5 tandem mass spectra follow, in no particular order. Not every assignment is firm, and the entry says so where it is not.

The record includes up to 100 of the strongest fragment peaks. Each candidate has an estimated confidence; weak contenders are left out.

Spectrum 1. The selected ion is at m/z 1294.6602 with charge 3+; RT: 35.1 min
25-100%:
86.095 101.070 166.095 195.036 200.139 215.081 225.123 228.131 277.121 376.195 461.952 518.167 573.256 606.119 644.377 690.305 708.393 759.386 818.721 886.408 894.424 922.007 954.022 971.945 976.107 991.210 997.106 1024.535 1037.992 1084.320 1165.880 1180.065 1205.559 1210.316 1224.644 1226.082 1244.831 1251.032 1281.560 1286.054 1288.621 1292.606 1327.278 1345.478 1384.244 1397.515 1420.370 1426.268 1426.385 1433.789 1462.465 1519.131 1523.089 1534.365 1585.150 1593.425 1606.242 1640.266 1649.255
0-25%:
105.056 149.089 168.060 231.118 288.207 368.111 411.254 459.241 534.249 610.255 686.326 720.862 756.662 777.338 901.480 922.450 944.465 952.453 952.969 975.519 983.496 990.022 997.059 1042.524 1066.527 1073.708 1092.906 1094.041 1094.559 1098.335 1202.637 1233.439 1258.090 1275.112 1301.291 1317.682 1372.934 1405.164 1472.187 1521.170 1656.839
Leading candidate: DLLDDLKSELSGNFEQVILGMMTPTVLYDVQELR, probability 60% / something unlisted, probability 40%
Neutral mass: 3880.959 Da
Peak assignments: 86.095 -> imm(L/I); 101.070 -> imm(Q); 288.207 -> y2+; 644.377 -> y5+; 708.393 -> y12-H2O++; 759.386 -> y6+; 894.424 -> b16-NH3++; 922.450 -> y7+; 952.453 -> b17++; 990.022 -> y17++; 1094.041 -> b20++; 1094.559 -> y19-H2O++; 1288.621 -> precursor-H2O+++; 1433.789 -> y12+

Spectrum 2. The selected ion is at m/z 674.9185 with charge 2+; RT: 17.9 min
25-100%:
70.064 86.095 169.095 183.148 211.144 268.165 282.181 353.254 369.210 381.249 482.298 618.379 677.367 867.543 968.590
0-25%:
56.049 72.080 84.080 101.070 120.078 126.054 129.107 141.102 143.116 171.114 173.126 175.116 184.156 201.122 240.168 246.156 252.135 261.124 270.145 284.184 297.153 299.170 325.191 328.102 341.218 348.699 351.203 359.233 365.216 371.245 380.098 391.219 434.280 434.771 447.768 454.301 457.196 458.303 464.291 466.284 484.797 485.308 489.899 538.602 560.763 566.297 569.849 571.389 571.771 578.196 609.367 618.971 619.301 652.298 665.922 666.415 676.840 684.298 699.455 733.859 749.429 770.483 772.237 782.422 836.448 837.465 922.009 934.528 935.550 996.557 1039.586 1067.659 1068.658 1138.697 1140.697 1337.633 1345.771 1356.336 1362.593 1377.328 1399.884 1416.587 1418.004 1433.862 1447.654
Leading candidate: LPAVTPAQIVIAR, probability 99%
Neutral mass: 1347.822 Da
Peak assignments: 70.064 -> imm(P); 72.080 -> imm(V); 86.095 -> imm(L/I); 101.070 -> imm(Q); 171.114 -> int(AV); 175.116 -> y1+; 183.148 -> a2+; 201.122 -> int(VT); 211.144 -> b2+; 246.156 -> y2+; 252.135 -> int(TPA-H2O); 268.165 -> int(PAV); 270.145 -> int(TPA); 282.181 -> b3+; 341.218 -> int(QIV); 353.254 -> a4+; 359.233 -> y3+; 369.210 -> int(PAVT); 381.249 -> b4+; 434.280 -> y8++; 454.301 -> a5+; 458.303 -> y4+; 464.291 -> b5-H2O+; 482.298 -> b5+; 484.797 -> y9++; 569.849 -> y11++; 571.389 -> y5+; 609.367 -> y12-H2O++; 618.379 -> y12++; 665.922 -> precursor-H2O++; 666.415 -> precursor-NH3++; 699.455 -> y6+; 770.483 -> y7+; 867.543 -> y8+; 968.590 -> y9+; 1067.659 -> y10+; 1068.658 -> y10+ M+1; 1138.697 -> y11+

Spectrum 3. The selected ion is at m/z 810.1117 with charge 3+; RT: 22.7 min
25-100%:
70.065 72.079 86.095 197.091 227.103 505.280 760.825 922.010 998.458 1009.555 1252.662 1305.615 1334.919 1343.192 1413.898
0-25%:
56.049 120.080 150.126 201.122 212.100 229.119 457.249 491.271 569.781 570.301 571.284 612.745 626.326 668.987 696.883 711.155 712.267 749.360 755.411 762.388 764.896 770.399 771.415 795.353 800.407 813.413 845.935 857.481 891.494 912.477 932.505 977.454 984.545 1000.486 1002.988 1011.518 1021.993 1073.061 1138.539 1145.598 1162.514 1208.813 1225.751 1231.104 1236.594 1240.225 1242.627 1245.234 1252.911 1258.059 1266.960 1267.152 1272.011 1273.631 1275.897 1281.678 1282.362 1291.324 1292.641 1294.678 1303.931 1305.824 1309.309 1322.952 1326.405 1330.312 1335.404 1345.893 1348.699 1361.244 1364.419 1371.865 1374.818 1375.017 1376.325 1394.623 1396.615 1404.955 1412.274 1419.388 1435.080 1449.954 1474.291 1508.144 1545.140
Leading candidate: LHLAGVSVNPNGLFPPVEFPAPR, probability 60% / something unlisted, probability 40%
Neutral mass: 2427.313 Da
Peak assignments: 70.065 -> imm(P); 72.079 -> imm(V); 86.095 -> imm(L/I); 120.080 -> imm(F); 505.280 -> y9++; 570.301 -> y5-NH3+; 626.326 -> int(PNGLFP); 891.494 -> b9+; 912.477 -> y8+; 1009.555 -> y9+; 1252.662 -> y11-NH3+

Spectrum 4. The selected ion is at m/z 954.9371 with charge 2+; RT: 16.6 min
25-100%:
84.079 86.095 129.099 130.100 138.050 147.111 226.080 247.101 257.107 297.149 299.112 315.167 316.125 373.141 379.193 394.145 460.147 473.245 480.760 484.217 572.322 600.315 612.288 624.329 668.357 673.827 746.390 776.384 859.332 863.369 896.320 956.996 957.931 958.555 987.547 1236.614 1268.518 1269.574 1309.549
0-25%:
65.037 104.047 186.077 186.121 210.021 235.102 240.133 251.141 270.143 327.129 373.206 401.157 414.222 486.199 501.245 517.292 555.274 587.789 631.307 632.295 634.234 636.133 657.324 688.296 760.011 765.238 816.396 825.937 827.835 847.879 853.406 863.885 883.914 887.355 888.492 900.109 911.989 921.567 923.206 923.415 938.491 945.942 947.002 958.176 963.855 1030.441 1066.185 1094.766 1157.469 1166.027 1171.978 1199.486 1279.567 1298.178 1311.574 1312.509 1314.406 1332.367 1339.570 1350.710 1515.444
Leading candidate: GKEWVGYDDDISFSYK, probability 90%
Neutral mass: 1907.860 Da
Peak assignments: 84.079 -> imm(K-NH3); 86.095 -> imm(L/I); 147.111 -> y1+; 186.121 -> b2+; 315.167 -> b3+; 379.193 -> y3-H2O+; 473.245 -> a4+; 484.217 -> b4-NH3+; 501.245 -> b4+; 600.315 -> b5+; 631.307 -> y5+; 657.324 -> b6+; 945.942 -> precursor-H2O++; 1309.549 -> y11+

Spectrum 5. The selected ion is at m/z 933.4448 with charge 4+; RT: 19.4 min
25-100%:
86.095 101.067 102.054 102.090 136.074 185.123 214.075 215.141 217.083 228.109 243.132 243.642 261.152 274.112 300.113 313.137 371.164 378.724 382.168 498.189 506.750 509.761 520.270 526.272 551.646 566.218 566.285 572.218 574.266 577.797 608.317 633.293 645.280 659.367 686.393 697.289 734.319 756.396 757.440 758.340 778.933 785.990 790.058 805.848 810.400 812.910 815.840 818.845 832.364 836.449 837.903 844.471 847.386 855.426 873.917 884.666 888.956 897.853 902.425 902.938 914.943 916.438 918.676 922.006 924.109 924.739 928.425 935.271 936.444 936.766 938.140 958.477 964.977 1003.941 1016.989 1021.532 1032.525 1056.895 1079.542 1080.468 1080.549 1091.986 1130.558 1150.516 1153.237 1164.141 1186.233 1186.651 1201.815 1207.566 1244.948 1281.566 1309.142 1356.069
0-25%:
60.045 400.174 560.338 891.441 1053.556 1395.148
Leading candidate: IEDSQPHIPLIDDTDLEEDAALKQNSSPPTSLNK, probability 60% / something unlisted, probability 40%
Neutral mass: 3729.750 Da
Peak assignments: 60.045 -> imm(S); 86.095 -> imm(L/I); 102.054 -> imm(E); 215.141 -> a2+; 243.132 -> b2+; 261.152 -> y2+; 577.797 -> y11-H2O++; 659.367 -> y6+; 891.441 -> y17-H2O++; 902.425 -> b8-H2O+; 964.977 -> y18++; 1021.532 -> y19++; 1150.516 -> b21-H2O++; 1207.566 -> b22-NH3++

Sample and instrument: The specimen is from Sus scrofa domesticus. Digested with trypsin. The technique used to fragment the peptides was CID.